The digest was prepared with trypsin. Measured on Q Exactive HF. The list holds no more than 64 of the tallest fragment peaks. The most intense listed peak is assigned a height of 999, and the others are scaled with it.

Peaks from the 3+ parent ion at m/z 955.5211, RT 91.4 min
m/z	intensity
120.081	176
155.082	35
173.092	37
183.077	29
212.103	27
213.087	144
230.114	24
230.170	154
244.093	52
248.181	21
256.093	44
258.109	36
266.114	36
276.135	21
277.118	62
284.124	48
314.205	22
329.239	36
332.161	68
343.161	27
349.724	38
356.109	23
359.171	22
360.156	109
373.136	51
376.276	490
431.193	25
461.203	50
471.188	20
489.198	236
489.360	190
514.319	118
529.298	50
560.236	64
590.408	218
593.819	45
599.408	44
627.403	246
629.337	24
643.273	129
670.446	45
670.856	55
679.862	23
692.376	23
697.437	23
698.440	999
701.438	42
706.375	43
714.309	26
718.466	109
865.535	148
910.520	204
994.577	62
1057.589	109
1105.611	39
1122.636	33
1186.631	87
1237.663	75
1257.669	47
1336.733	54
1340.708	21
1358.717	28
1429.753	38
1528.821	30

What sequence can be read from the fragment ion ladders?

The precursor m/z of 955.5211 at charge 3+ translates to a neutral mass of 2863.541 Da.

y ladder as read from the C-terminus, with water plus a proton (19.018) as the base:
y1 376.276: +357.258 = K(+229.16)
y2 489.360: +113.084 = L/I
y3 590.408: +101.048 = T
y4 718.466: +128.058 = Q
y5 865.535: +147.069 = F
y6 994.577: +129.042 = E
y7 1122.636: +128.059 = Q
y8 1237.663: +115.027 = D
y9 1336.733: +99.070 = V
MH+ exceeds the last y ion by 1527.82, corresponding to a stretch of undetermined residues

b ladder as read from the N-terminus, with a proton (1.007) as the base:
b1 329.239: +328.232 = V with the terminal +229.16
b3 514.319: +185.080 = a gap, perhaps A + N, or G + Q
b4 627.403: +113.084 = L/I
b5 698.440: +71.037 = A
b7 910.520: +212.080 = a gap, perhaps D + P
b8 1057.589: +147.069 = F
b9 1186.631: +129.042 = E
b10 1257.669: +71.038 = A
b11 1358.717: +101.048 = T
b12 1429.753: +71.036 = A
b13 1528.821: +99.068 = V

These steps get as far as [TMT6plex]-V{185.080}LA{212.080}FEATAVVDQEFQTLK[TMT6plex], leaving the gaps open. Any L could be I.

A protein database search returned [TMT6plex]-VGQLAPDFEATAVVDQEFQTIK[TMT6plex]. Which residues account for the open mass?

Gap 185.080 -> GQ (185.080)
Gap 212.080 -> PD (212.080)
The peptide's calculated mass is 2863.537 Da.

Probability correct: 99%
Peaks accounted for: 698.440 (b5+), 376.276 (y1+), 627.403 (b4+), 489.198 (internal-PDFE), 590.408 (y3+), 910.520 (b7+), 489.360 (y2+), 120.081 (imm. F), 230.170 (tag ion), 865.535 (y5+), 213.087 (internal-PD), 514.319 (b3+), 360.156 (internal-PDF), 718.466 (y4+), 1057.589 (b8+), 1186.631 (b9+), 1237.663 (y8+), 560.236 (internal-PDFEA), 994.577 (y6+), 277.118 (internal-FE), 1336.733 (y9+), 244.093 (internal-DQ), 373.136 (internal-DQE), 284.124 (internal-APD), 1257.669 (b10+), 670.446 (a5+), 599.408 (a4+), 701.438 (y4-NH3+), 1105.611 (y7-NH3+), 1429.753 (b12+), 173.092 (internal-AT), 329.239 (b1+), 258.109 (internal-QE), 155.082 (internal-AT-H2O), 1122.636 (y7+), 1528.821 (b13+), 1358.717 (b11+), 212.103 (internal-QT-H2O), 343.161 (internal-VDQ), 431.193 (internal-APDF), 230.114 (internal-QT), 1340.708 (b11-H2O+), 276.135 (internal-FQ)